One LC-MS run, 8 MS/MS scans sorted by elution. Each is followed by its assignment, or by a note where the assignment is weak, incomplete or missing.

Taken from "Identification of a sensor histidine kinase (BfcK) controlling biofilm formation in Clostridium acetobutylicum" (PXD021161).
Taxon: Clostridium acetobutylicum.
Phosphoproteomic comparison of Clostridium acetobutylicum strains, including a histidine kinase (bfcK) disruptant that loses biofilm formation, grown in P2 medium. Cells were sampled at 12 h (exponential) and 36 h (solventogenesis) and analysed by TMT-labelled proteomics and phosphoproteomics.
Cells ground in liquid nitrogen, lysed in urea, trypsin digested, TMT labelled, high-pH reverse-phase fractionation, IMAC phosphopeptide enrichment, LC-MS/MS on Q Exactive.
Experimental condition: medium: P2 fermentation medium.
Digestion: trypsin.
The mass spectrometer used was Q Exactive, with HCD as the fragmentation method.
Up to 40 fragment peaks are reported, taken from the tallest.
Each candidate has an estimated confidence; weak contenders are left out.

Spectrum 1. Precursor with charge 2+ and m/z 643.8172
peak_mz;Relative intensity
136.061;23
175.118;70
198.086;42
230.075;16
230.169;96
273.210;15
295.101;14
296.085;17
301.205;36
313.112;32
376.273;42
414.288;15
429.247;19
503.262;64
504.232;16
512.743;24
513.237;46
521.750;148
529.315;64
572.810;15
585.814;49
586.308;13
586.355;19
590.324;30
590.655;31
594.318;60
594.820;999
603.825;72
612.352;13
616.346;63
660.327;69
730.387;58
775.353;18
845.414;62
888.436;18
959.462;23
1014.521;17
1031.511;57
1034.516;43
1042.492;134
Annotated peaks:
m/z 175.118: y1 +R
m/z 301.205: b1 +[TMT6plex]-A
m/z 414.288: b2 +I
m/z 529.315: b3 +D
m/z 660.327: y6-H3PO4
m/z 775.353: y7-H3PO4
m/z 888.436: y8-H3PO4
m/z 612.352: b4-H3PO4
m/z 1014.521: b8-H3PO4
m/z 273.210: a1
m/z 594.820: precursor-H3PO4^2
m/z 230.169: whole tag
Putative peptide: [TMT6plex]-AIDT[Phospho]VSSER
How sure: tentative, 40%
Other contenders: [TMT6plex]-AIDTVS[Phospho]SER, doubtful, 25%; [TMT6plex]-AIDTVSS[Phospho]ER, doubtful, 25%
Positional isomers that this scan does not fully resolve.
Precursor neutral mass: 1285.620 Da

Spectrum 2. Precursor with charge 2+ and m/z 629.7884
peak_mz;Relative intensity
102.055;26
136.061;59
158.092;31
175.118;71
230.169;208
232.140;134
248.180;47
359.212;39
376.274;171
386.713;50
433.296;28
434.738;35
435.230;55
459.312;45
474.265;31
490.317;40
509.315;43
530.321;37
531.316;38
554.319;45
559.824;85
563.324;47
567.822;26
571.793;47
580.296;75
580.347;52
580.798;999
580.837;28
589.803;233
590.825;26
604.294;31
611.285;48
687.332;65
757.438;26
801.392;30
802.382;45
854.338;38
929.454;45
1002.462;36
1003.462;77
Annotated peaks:
m/z 175.118: y1 +R
m/z 232.140: y2 +G
m/z 474.265: y4 +IE
m/z 359.212: b1 +[TMT6plex]-E
m/z 604.294: b3 +MN
m/z 158.092: y1-NH3
m/z 802.382: y7-H3PO4
m/z 687.332: b4-H3PO4
m/z 929.454: b6-H3PO4
m/z 580.798: precursor-H3PO4^2
m/z 102.055: imm E
m/z 230.169: whole tag
Putative peptide: [TMT6plex]-EMNT[Phospho]IEGR
How sure: confident, 99%
Precursor neutral mass: 1257.562 Da; Stretches of unproven order: M2-N3, I5-E6

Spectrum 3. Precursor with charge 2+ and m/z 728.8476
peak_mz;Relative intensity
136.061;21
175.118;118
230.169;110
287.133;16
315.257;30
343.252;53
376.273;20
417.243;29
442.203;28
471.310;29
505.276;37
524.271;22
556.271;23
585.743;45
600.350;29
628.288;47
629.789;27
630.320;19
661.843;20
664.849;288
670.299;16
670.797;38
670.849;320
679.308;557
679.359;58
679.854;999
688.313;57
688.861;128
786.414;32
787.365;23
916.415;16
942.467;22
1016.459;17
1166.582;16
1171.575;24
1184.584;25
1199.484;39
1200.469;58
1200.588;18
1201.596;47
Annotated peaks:
m/z 175.118: y1 +R
m/z 417.243: y3 +LE
m/z 343.252: b1 +[TMT6plex]-L
m/z 471.310: b2 +Q
m/z 600.350: b3 +E
m/z 786.414: b5 +EG
m/z 287.133: y2-NH3
m/z 630.320: y6-H3PO4
m/z 1016.459: y9-H3PO4
m/z 942.467: b7-H3PO4
m/z 1184.584: b9-H3PO4
m/z 315.257: a1
m/z 679.854: precursor-H3PO4^2
m/z 230.169: whole tag
Putative peptide: [TMT6plex]-LQEEGSS[Phospho]LER
How sure: tentative, 50%
Other contenders: [TMT6plex]-LQEEGS[Phospho]SLER, tentative, 45%
Positional isomers that this scan does not fully resolve.
Precursor neutral mass: 1455.681 Da

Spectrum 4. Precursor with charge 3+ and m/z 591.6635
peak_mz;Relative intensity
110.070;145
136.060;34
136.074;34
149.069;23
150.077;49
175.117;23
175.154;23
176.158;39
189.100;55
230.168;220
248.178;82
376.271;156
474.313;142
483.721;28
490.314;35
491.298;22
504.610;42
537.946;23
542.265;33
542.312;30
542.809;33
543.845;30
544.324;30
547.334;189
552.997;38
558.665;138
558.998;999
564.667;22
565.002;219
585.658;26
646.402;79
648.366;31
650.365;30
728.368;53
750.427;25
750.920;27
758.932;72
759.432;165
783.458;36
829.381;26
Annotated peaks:
m/z 376.271: y1 +K[TMT6plex]
m/z 491.298: y2 +D
m/z 474.313: y4^2 +VK[TMT6plex]
m/z 544.324: b3 +[TMT6plex]-NTV
m/z 728.368: b5-H3PO4
m/z 650.365: b8-H3PO4^2
m/z 558.998: precursor-H3PO4^3
m/z 585.658: precursor-H2O^3
Putative peptide: [TMT6plex]-NTVS[Phospho]DVK[TMT6plex]DK[TMT6plex]
How sure: fairly confident, 85%
Other contenders: [TMT6plex]-NT[Phospho]VSDVK[TMT6plex]DK[TMT6plex], doubtful, 10%
Positional isomers that this scan does not fully resolve.
Precursor neutral mass: 1771.969 Da; Stretches of unproven order: N1-V3, S4-D5, V6-K7

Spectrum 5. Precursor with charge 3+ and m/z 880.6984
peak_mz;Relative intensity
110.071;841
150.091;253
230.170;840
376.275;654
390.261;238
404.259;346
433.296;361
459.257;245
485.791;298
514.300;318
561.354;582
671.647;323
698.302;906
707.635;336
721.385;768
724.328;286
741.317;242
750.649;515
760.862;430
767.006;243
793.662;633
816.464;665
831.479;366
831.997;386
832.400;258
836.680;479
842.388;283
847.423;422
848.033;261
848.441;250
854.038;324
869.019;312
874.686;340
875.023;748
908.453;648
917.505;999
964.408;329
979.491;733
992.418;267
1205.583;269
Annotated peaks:
m/z 404.259: b3^2 +[TMT6plex]-K[TMT6plex]GY
m/z 485.791: b4^2 +Y
m/z 514.300: b5^2 +G
m/z 760.862: b8^2 +SYY[Phospho]
m/z 842.388: b9^2 +Y
m/z 992.418: b11^2 +Y[Phospho]G
m/z 848.033: precursor-H3PO4^3
m/z 874.686: precursor-H2O^3
m/z 875.023: precursor-NH3^3
m/z 110.071: imm H
m/z 230.170: whole tag
Putative peptide: [TMT6plex]-K[TMT6plex]GYYGSYY[Phospho]YY[Phospho]GHEEEN
How sure: tentative, 40%
Other contenders: [TMT6plex]-K[TMT6plex]GYYGSY[Phospho]YYY[Phospho]GHEEEN, doubtful, 30%; [TMT6plex]-K[TMT6plex]GYYGSYY[Phospho]Y[Phospho]YGHEEEN, doubtful, 10%; [TMT6plex]-K[TMT6plex]GYYGSY[Phospho]YY[Phospho]YGHEEEN, doubtful, 5%
Positional isomers that this scan does not fully resolve.
Precursor neutral mass: 2639.073 Da

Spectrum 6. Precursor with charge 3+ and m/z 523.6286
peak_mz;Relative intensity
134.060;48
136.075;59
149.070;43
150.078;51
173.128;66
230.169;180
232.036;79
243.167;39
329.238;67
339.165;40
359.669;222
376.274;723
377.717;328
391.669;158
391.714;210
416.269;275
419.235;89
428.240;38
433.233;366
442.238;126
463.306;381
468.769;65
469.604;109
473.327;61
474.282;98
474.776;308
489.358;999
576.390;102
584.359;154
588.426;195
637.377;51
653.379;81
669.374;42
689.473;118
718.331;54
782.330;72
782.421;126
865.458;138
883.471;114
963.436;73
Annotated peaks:
m/z 376.274: y1 +K[TMT6plex]
m/z 489.358: y2 +L
m/z 588.426: y3 +V
m/z 689.473: y4 +T
m/z 329.238: b1 +[TMT6plex]-V
m/z 416.269: b2 +S
m/z 584.359: b4 +PA
m/z 653.379: b5-H3PO4
m/z 782.421: b6-H3PO4
m/z 883.471: b7-H3PO4
m/z 963.436: b7-H2O
m/z 230.169: whole tag
Putative peptide: [TMT6plex]-VSPAS[Phospho]ETVLK[TMT6plex]
How sure: confident, 99%
Precursor neutral mass: 1567.864 Da; Stretches of unproven order: P3-A4, S5-E6

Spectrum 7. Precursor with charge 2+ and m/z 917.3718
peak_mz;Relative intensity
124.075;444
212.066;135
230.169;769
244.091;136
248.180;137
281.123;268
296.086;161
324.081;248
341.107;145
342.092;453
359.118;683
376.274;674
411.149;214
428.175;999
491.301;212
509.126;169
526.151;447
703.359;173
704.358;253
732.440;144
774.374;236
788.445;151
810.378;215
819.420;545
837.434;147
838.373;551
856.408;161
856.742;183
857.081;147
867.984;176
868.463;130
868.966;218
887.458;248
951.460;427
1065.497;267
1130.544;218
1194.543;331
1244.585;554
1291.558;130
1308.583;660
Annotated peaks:
m/z 526.151: y4
m/z 838.373: b5
m/z 951.460: b6 +I
m/z 1065.497: b7 +N
m/z 1194.543: b8 +E
m/z 1308.583: b9 +N
m/z 244.091: y2-H2O
m/z 428.175: y4-H3PO4
m/z 509.126: y4-NH3
m/z 774.374: b5-CH4SO
m/z 887.458: b6-CH4SO
m/z 1130.544: b8-CH4SO
m/z 1244.585: b9-CH4SO
m/z 1291.558: b9-NH3
m/z 810.378: a5
m/z 230.169: whole tag
Putative peptide: [TMT6plex]-GM[Oxidation]MSWINENPS[Phospho]NE
How sure: tentative, 55%
Other contenders: [TMT6plex]-GMM[Oxidation]SWINENPS[Phospho]NE, doubtful, 35%
Positional isomers that this scan does not fully resolve.
Precursor neutral mass: 1832.729 Da

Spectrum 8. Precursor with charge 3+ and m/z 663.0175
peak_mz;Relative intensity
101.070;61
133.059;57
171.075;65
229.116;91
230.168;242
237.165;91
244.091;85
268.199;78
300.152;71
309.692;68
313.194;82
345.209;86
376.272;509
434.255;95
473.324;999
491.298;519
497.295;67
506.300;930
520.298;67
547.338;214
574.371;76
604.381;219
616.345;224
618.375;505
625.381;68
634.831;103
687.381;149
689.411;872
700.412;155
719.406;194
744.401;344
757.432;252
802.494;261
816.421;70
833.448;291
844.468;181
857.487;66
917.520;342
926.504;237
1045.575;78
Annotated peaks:
m/z 376.272: y1 +K[TMT6plex]
m/z 473.324: y2 +P
m/z 237.165: y2^2
m/z 574.371: y3 +T
m/z 434.255: b2 +[TMT6plex]-GF
m/z 547.338: b3 +I
m/z 618.375: b4 +A
m/z 689.411: b5 +A
m/z 802.494: b6 +L
m/z 917.520: b7 +D
m/z 1045.575: b8 +Q
m/z 700.412: y5-H3PO4
m/z 757.432: y6-H3PO4
m/z 844.468: y7-H3PO4
m/z 229.116: internal LD
m/z 244.091: internal DQ
m/z 300.152: internal ALD
m/z 101.070: imm Q
m/z 230.168: whole tag
Putative peptide: [TMT6plex]-GFIAALDQSGGS[Phospho]TPK[TMT6plex]
How sure: fairly confident, 85%
Other contenders: [TMT6plex]-GFIAALDQSGGST[Phospho]PK[TMT6plex], doubtful, 10%
Positional isomers that this scan does not fully resolve.
Precursor neutral mass: 1986.031 Da; Stretches of unproven order: G1-F2, S9-S12